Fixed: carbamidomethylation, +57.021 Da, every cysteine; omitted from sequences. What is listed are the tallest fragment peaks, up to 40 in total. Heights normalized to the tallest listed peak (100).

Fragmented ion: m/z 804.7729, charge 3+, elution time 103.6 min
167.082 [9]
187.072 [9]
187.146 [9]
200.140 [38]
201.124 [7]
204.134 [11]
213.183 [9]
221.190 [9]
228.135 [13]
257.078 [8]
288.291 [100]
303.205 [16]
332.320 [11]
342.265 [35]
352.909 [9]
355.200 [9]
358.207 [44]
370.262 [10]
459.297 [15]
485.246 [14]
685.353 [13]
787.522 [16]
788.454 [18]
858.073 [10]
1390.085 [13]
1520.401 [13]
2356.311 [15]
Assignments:
| m/z | ion |
|---|---|
| 204.134 | y2+ +GK |
| 303.205 | y3+ +V |
| 459.297 | y5+ +GV |
| 788.454 | y8+ +SLE |
| 228.135 | b2+ +NI |
| 485.246 | b4+ +WA |
| 200.140 | a2+ |
Peptide: NIWANDLAASLITLQSLEGVVGK, probable, 90%
Elemental formula: C108H178N28O34
Calculated mass: 2411.3060 Da
Bond coverage: 6 of 22
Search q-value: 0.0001

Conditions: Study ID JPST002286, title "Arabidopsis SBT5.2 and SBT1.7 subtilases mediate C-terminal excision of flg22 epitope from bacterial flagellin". Sample details: organism: Arabidopsis thaliana; strain: Columbia; material: submerged culture medium; genotype: wild type; medium: B5 liquid medium with 1% sucrose; extract: Lys-C/trypsin digest. Proteins were proteolysed with trypsin. Data were collected with HCD fragmentation on Q Exactive.